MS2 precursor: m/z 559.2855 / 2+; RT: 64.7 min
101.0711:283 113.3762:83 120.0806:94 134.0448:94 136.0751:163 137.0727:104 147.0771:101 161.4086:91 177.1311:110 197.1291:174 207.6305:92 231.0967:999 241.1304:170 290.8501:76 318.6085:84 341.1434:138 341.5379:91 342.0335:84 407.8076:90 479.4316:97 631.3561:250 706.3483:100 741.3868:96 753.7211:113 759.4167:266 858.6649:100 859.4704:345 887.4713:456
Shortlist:
1. TRPYLQQPD, 99%
Modifications: none | Molecular formula: C49H76N14O16 | Monoisotopic mass: 1116.5564 Da | Explained intensity: 57% | Cleavage: one end was not made by the enzyme
Annotated peaks:
  101.0711 Q immonium
  134.0448 y1
  136.0751 Y immonium
  231.0967 y2
  241.1304 b2-NH3
  341.1434 y3-H2O
  631.3561 b5
  759.4167 b6
  887.4713 b7

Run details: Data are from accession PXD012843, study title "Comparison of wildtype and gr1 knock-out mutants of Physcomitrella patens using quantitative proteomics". Material from Physcomitrium patens was analysed. Conditions of this sample: material: protonema; treatment: high light; time: 1 h; mixed genotypes: wild type background (plastid roGFP2 sensor line) and gr1 knockout. Protein digestion was performed with trypsin. Instrument and fragmentation method: Q Exactive, HCD.